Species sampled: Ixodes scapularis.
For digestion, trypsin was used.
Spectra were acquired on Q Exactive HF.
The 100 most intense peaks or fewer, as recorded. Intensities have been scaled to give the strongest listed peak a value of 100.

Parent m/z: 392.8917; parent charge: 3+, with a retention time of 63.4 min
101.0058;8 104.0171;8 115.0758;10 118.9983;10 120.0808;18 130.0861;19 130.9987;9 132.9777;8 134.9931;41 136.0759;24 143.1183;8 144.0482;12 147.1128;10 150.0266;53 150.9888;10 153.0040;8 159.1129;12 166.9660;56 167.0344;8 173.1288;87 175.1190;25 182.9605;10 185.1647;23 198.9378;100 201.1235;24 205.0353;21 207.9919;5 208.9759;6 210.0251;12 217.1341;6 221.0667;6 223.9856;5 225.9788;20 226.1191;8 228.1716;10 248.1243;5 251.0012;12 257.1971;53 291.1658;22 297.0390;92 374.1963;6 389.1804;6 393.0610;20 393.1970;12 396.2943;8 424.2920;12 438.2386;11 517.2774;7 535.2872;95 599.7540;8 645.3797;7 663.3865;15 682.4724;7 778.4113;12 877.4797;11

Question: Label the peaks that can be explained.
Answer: 535.29 y5 | 291.17 y3 | 130.09 y1-NH3 | 120.08 imm(F) | 663.39 y6 | 778.41 y7 | 159.11 a2 | 438.24 y4 | 877.48 y8 | 147.11 y1 | 645.38 y6-H2O | 517.28 y5-H2O | 389.18 int. PFGS

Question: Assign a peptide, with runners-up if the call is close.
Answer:
1) VSLVDKPFGSK (99%)

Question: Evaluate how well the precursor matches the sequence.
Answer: Since the calculated m/z is 392.8923, the error works out to -1.5 ppm.

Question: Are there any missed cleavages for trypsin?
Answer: Count: 0.

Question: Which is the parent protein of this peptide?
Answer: Putative adaptor protein enigma (A0A4D5RB12), residues 397 to 407; it is shared, with other genes numbering 1.